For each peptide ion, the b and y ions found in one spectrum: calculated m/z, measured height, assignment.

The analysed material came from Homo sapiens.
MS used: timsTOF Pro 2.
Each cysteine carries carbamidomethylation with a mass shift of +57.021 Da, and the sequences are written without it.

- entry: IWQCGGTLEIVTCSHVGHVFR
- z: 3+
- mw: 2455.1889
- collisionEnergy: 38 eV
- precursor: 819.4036
#m/z (Th)	INTENSITY	Annotation
300.171	443	b2
421.256	354	y3
428.229	860	b3
558.315	126	y4
588.260	253	b4
600.291	999	y10 2+
615.336	607	y5
649.825	354	y11 2+
706.367	797	y12 2+
714.405	480	y6
827.430	873	y14 2+
877.954	303	y15 2+
906.465	594	y16 2+
934.975	797	y17 2+
938.495	519	y8
1014.991	708	y18 2+
1079.020	341	y19 2+
1158.561	139	b10
1199.574	948	y10
1257.630	253	b11
1298.642	658	y11

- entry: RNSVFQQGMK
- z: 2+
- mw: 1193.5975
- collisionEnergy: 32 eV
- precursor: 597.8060
#m/z (Th)	INTENSITY	Annotation
271.151	296	b2
278.153	308	y2
358.183	962	b3
457.252	518	b4
463.233	247	y4
591.292	284	y5
604.320	518	b5
732.379	679	b6
738.360	259	y6
860.437	579	b7
917.459	999	b8
924.461	579	y8
1048.499	395	b9

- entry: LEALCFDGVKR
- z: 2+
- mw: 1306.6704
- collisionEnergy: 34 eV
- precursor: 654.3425
#m/z (Th)	INTENSITY	Annotation
243.134	669	b2
314.171	679	b3
427.255	390	b4
459.304	999	y4
574.331	460	y5
721.399	290	y6
881.430	110	y7
994.514	420	y8
1065.551	480	y9
1133.566	100	b10
1194.594	509	y10